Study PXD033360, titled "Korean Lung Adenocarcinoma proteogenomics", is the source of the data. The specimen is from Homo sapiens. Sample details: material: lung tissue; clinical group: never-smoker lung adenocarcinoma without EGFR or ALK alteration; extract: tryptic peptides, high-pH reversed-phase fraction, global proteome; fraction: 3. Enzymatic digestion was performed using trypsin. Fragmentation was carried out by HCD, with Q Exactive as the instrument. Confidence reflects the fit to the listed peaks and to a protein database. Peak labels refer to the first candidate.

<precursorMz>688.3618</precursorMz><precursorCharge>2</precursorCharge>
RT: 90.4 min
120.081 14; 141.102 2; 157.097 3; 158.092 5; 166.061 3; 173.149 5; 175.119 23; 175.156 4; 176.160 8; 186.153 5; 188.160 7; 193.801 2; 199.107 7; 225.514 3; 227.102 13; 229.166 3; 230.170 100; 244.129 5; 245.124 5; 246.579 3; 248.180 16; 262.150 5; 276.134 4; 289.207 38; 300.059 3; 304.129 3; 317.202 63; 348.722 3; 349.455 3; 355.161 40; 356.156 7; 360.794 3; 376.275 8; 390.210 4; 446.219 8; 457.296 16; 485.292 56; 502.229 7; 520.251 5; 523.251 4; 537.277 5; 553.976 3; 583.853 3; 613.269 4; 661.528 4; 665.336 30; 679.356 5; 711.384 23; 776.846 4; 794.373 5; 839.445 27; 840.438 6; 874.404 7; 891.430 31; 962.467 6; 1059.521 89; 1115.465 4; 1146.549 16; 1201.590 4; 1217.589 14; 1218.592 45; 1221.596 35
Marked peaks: 120.081 = immonium F, 158.092 = y1-NH3, 175.119 = y1, 199.107 = internal-PE-CO, 227.102 = internal-PE, 230.170 = cleaved tag, 245.124 = y2-NH3, 262.150 = y2, 276.134 = internal-QF, 289.207 = a1, 317.202 = b1, 355.161 = internal-PEQ, 390.210 = y3, 446.219 = y7 2+, 457.296 = a3, 485.292 = b3, 502.229 = internal-PEQF, 520.251 = y4-NH3, 523.251 = internal-PAPEQ, 537.277 = y4, 665.336 = y5, 679.356 = precursor-H2O 2+, 711.384 = b5, 794.373 = y6, 839.445 = b6, 874.404 = y7-NH3, 891.430 = y7, 962.467 = y8, 1059.521 = y9
Best hit: [+229.1629]-SPAPEQFQSR (0.99)
Chemical formula: C57[13C]4H95N16[15N]O19 | Precursor mass error: -0.3 ppm | Share of listed intensity explained: 73% | Bonds covered: 9 of 9 | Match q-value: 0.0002 | Source protein: SH3 domain-binding protein 4 (SH3BP4, Q9P0V3) | Precursor neutral mass: 1374.709 Da | Stretches of unproven order: none